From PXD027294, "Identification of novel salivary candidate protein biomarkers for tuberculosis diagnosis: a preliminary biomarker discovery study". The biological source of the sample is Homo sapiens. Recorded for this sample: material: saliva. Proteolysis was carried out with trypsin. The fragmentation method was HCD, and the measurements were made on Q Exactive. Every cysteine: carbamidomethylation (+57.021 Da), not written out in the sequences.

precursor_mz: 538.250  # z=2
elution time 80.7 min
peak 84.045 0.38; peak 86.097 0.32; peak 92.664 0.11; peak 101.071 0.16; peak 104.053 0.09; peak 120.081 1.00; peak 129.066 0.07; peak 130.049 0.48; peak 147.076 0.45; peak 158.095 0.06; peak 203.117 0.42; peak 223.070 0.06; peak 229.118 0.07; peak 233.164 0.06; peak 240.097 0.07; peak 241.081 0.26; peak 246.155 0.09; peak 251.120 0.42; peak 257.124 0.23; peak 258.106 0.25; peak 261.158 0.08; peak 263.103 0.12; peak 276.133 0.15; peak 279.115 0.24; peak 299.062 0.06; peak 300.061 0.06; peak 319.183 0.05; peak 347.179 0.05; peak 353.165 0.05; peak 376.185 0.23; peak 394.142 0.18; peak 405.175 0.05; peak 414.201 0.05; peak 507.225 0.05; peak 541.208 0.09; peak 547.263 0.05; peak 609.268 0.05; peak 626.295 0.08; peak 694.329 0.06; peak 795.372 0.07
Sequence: FMFDLFQQ, leaning
Fragment assignments: 84.045 = immonium Q-NH3, 86.097 = immonium L/I, 101.071 = immonium Q, 104.053 = immonium M, 120.081 = immonium F, 129.066 = y1-H2O, 130.049 = y1-NH3, 147.076 = y1, 229.118 = DL internal, 233.164 = LF-CO internal, 251.120 = a2, 257.124 = y2-H2O, 258.106 = y2-NH3, 261.158 = LF internal, 263.103 = FD internal, 276.133 = FQ internal, 279.115 = b2, 376.185 = FDL internal, 394.142 = MFD internal, 405.175 = y3-NH3, 507.225 = MFDL internal, 541.208 = b4